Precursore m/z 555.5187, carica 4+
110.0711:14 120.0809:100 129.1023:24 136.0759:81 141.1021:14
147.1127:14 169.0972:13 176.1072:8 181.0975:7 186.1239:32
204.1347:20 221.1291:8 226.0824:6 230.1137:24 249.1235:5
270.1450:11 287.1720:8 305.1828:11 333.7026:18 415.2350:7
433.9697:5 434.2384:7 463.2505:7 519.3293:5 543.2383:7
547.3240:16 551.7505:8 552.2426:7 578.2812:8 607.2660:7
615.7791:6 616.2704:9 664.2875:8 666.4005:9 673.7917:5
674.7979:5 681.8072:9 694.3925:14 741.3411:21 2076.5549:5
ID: FTK(+57.02)IFYNQQNHYDGTTGK (toss-up); (+57.02)-FTKIFYNQQNHYDGTTGK (long shot)
Precursor neutral mass: 2218.046 Da
Ions assigned, taking the likeliest candidate: 147.1127 y1 +K | 204.1347 y2 +G | 305.1828 y3 +T | 463.2505 y5 +GT | 578.2812 y6 +D | 741.3411 y7 +Y | 681.8072 y12^2+ | 249.1235 b2 +FT | 434.2384 b3 +K(+57.02) | 547.3240 b4 +I | 694.3925 b5 +F | 129.1023 y1-H2O | 186.1239 y2-H2O | 287.1720 y3-H2O | 551.7505 y10-H2O^2+ | 552.2426 y10-NH3^2+ | 615.7791 y11-H2O^2+ | 616.2704 y11-NH3^2+ | 221.1291 a2 | 519.3293 a4 | 666.4005 a5 | 110.0711 imm H | 120.0809 imm F | 136.0759 imm Y

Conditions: Digestion of the proteins employed trypsin. Instrument used: Q Exactive.